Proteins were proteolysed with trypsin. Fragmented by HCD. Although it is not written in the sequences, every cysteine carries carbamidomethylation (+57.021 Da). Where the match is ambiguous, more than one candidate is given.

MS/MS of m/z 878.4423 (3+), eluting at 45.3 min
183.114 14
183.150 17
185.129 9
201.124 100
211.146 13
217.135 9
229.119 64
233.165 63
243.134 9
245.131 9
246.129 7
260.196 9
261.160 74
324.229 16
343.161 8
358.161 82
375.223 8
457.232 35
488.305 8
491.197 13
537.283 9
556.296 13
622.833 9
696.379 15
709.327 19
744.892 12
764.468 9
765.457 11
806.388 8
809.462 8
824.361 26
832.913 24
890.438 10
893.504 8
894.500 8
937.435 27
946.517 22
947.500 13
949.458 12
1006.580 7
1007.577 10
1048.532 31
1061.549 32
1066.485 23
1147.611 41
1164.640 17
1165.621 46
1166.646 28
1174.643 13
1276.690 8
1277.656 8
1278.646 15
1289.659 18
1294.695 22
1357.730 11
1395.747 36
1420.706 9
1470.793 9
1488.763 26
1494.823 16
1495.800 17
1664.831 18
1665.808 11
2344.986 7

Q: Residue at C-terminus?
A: It is lysine (K).

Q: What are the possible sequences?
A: DIEVVAINDPFMDLN(+0.98)HLCYLLK
Confidence in the match: 98%

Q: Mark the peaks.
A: 201.124 (a2) | 358.161 (b3) | 229.119 (b2) | 457.232 (b4) | 1061.549 (y8) | 1048.532 (b10-H2O) | 832.913 (y13²⁺) | 946.517 (y7) | 1664.831 (y13) | 1289.659 (y10) | 696.379 (y5) | 491.197 (int(DPFM)) | 556.296 (b5) | 1174.643 (y9) | 890.438 (y14²⁺) | 260.196 (y2) | 1420.706 (y11) | 343.161 (int(IND)) | 809.462 (y6)

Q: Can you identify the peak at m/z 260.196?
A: It is y2 at m/z 260.196: the last 2 residues (LK), charge 1+.

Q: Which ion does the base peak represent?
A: The ion observed at m/z 201.124 is a2. It represents the first 2 residues (DI), charge 1+, minus CO.

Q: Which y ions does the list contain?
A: y2, y5, y6, y7, y8, y9, y10, y11, y13 and y14.